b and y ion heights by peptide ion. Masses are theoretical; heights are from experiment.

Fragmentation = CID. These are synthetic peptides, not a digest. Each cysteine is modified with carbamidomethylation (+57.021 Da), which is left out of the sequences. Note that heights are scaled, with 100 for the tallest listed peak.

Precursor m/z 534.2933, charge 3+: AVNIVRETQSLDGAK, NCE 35
"171.113","3.7" b2
"218.150","0.3" y2
"252.145","2.2" y5++
"275.171","1.6" y3
"285.156","4.6" b3
"327.208","1.2" b6++
"359.690","2.4" y7++
"390.198","1.3" y4
"391.730","1.1" b7++
"398.240","6.9" b4
"410.214","1.0" y8++
"442.253","6.8" b8++
"497.308","8.3" b5
"503.282","2.8" y5
"506.283","4.5" b9++
"549.799","1.2" b10++
"552.786","4.6" y10++
"590.314","8.8" y6
"602.320","34.7" y11++
"606.341","1.5" b11++
"653.409","9.4" b6
"658.862","12.6" y12++
"663.854","2.2" b12++
"692.365","3.7" b13++
"715.884","100.0" y13++
"718.373","7.4" y7
"727.884","4.0" b14++
"765.418","0.7" y14++
"782.452","1.2" b7
"819.421","0.9" y8
"883.500","0.8" b8
"948.463","0.4" y9
"1011.558","0.1" b9
"1098.590","0.1" b10

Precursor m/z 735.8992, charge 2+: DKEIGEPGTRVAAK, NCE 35
"218.150","0.5" y2
"244.129","3.6" b2
"289.187","2.2" y3
"373.172","10.6" b3
"385.190","0.1" b7++
"388.255","2.8" y4
"400.243","3.2" y8++
"464.225","0.7" b9++
"486.256","10.8" b4
"493.275","1.0" y10++
"542.275","2.1" b10++
"543.277","4.8" b5
"544.357","4.4" y5
"549.817","5.7" y11++
"591.809","1.5" b11++
"614.338","27.6" y12++
"627.328","8.0" b12++
"645.404","3.8" y6
"662.846","21.3" b13++
"672.320","67.0" b6
"678.386","100.0" y13++
"702.426","3.5" y7
"769.373","1.1" b7
"799.478","98.9" y8
"826.394","0.6" b8
"927.442","1.1" b9
"928.521","8.6" y9
"985.543","45.0" y10
"1083.543","3.0" b10
"1098.627","24.3" y11
"1182.611","2.1" b11
"1227.669","6.8" y12
"1253.648","5.4" b12
"1324.686","2.7" b13
"1355.764","0.1" y13

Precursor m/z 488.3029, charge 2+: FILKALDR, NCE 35
"175.119","44.3" y1
"237.637","0.1" y4++
"261.160","43.5" b2
"290.146","4.7" y2
"301.685","5.8" y5++
"358.227","50.5" y6++
"374.244","10.8" b3
"401.247","1.1" b7++
"403.230","17.4" y3
"414.769","15.5" y7++
"474.267","92.1" y4
"502.339","4.3" b4
"573.376","7.4" b5
"602.362","65.1" y5
"686.460","4.8" b6
"715.446","100.0" y6
"801.487","69.6" b7
"828.530","4.2" y7

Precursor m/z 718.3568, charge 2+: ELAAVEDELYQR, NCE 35
"243.134","2.8" b2
"303.178","10.9" y2
"314.171","5.1" b3
"385.208","7.3" b4
"466.241","56.7" y3
"476.722","0.6" y7++
"484.277","16.3" b5
"526.256","2.9" y8++
"561.775","3.8" y9++
"579.325","13.0" y4
"597.293","10.4" y10++
"613.319","8.0" b6
"653.836","0.9" y11++
"708.367","11.4" y5
"728.346","2.6" b7
"823.394","30.1" y6
"857.389","6.0" b8
"952.437","100.0" y7
"970.473","17.3" b9
"1051.505","41.0" y8
"1122.543","16.7" y9
"1133.536","8.3" b10
"1193.580","11.1" y10
"1261.595","7.3" b11
"1306.664","0.1" y11

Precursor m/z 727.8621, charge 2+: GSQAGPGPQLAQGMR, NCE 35
"273.119","4.7" b3
"306.159","1.4" y2
"344.156","7.4" b4
"363.181","11.1" y3
"401.178","13.2" b5
"402.213","1.7" y7++
"450.740","2.0" y8++
"479.250","1.8" y9++
"491.239","17.7" y4
"498.231","1.4" b6
"527.777","59.4" y10++
"555.252","4.6" b7
"556.287","48.9" y11++
"562.277","25.3" y5
"591.806","28.3" y12++
"652.305","3.2" b8
"655.835","17.0" y13++
"675.361","11.0" y6
"699.351","5.7" y14++
"780.363","4.5" b9
"803.419","3.7" y7
"893.448","11.8" b10
"900.472","26.5" y8
"957.493","8.0" y9
"964.485","8.5" b11
"1054.546","100.0" y10
"1092.543","12.6" b12
"1111.568","55.9" y11
"1149.565","1.9" b13
"1182.605","13.5" y12
"1280.605","9.2" b14
"1310.663","0.3" y13

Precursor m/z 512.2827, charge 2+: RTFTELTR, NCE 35
"175.119","37.0" y1
"258.156","3.1" b2
"276.167","3.9" y2
"310.174","3.6" y5++
"318.161","0.9" b5++
"374.703","0.6" b6++
"383.708","0.4" y6++
"389.251","84.5" y3
"405.224","3.9" b3
"425.227","11.1" b7++
"506.272","6.1" b4
"518.293","3.6" y4
"619.341","16.7" y5
"635.315","100.0" b5
"748.399","57.2" b6
"766.409","31.2" y6
"849.446","67.1" b7
"867.457","71.6" y7

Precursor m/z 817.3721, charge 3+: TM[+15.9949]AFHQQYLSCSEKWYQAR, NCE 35
"246.156","1.8" y2
"249.090","5.0" b2
"269.143","0.9" y4++
"320.127","7.7" b3
"362.182","1.1" y5++
"366.660","1.4" b6++
"374.215","5.8" y3
"426.230","12.7" y6++
"430.690","4.3" b7++
"467.196","6.5" b4
"512.221","9.1" b8++
"534.267","4.0" y8++
"537.278","30.4" y4
"568.763","2.6" b9++
"604.255","8.2" b5
"612.279","7.4" b10++
"614.282","16.0" y9++
"657.798","16.3" y10++
"692.295","3.1" b11++
"714.340","19.2" y11++
"723.357","62.4" y5
"732.313","11.6" b6
"735.811","13.7" b12++
"795.872","3.5" y12++
"800.332","37.5" b13++
"851.452","25.0" y6
"859.901","27.6" y13++
"860.372","27.6" b7
"864.379","2.0" b14++
"923.931","34.8" y14++
"957.419","13.1" b15++
"980.495","9.3" y7
"992.460","100.0" y15++
"1023.435","9.1" b8
"1038.951","3.8" b16++
"1065.994","40.1" y16++
"1067.527","36.3" y8
"1101.513","80.9" y17++
"1102.980","44.7" b17++
"1136.519","15.9" b9
"1138.499","6.8" b18++
"1175.031","3.1" y18++
"1223.551","7.3" b10
"1227.557","6.9" y9
"1314.590","13.3" y10
"1383.582","1.4" b11
"1427.674","1.0" y11
"1470.614","2.3" b12
"1590.737","2.0" y12
"1599.657","3.2" b13
"1718.796","0.8" y13
"1846.854","0.2" y14

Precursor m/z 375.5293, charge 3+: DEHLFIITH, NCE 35
"129.066","3.0" y2++
"156.077","43.6" y1
"185.608","12.0" y3++
"242.150","31.6" y4++
"245.077","5.7" b2
"248.114","0.8" b4++
"257.124","20.1" y2
"315.684","3.9" y5++
"321.648","23.4" b5++
"370.208","100.0" y3
"372.226","0.3" y6++
"382.136","1.9" b3
"434.732","3.1" b7++
"440.756","18.3" y7++
"483.293","43.0" y4
"485.256","9.4" b8++
"495.220","6.7" b4
"505.277","6.4" y8++
"630.361","1.6" y5
"642.288","54.1" b5
"755.372","8.7" b6
"868.456","0.1" b7

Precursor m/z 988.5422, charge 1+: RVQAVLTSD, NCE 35
"384.235","8.2" b3
"435.209","1.5" y4
"455.272","9.5" b4
"534.277","3.2" y5
"554.341","23.9" b5
"605.314","2.0" y6
"667.425","16.4" b6
"733.373","12.2" y7
"768.473","19.4" b7
"832.441","2.0" y8
"855.505","100.0" b8

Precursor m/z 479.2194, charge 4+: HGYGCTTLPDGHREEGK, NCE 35
"147.113","0.1" y1
"195.088","0.6" b2
"204.134","2.5" y2
"271.472","0.5" y7+++
"288.105","2.4" b5++
"333.177","0.2" y3
"338.629","2.1" b6++
"342.165","13.1" y9+++
"358.151","1.5" b3
"378.193","0.5" y6++
"389.153","4.5" b7++
"406.704","6.0" y7++
"413.542","6.2" y11+++
"415.172","2.8" b4
"445.695","7.1" b8++
"447.225","14.2" y12+++
"462.219","0.7" y4
"464.218","21.6" y8++
"484.886","1.0" b13+++
"494.221","0.1" b9++
"512.744","100.0" y9++
"519.576","0.3" y14+++
"551.735","0.3" b10++
"569.286","30.2" y10++
"570.914","4.4" b15+++
"575.203","6.1" b5
"580.245","0.1" b11++
"592.937","0.2" y16+++
"619.810","41.3" y11++
"648.775","0.2" b12++
"670.334","18.1" y12++
"676.251","2.6" b6
"726.826","0.1" b13++
"755.379","0.1" y6
"777.298","7.1" b7
"812.401","0.1" y7
"860.391","0.1" y15++
"890.383","1.7" b8
"1102.462","0.1" b10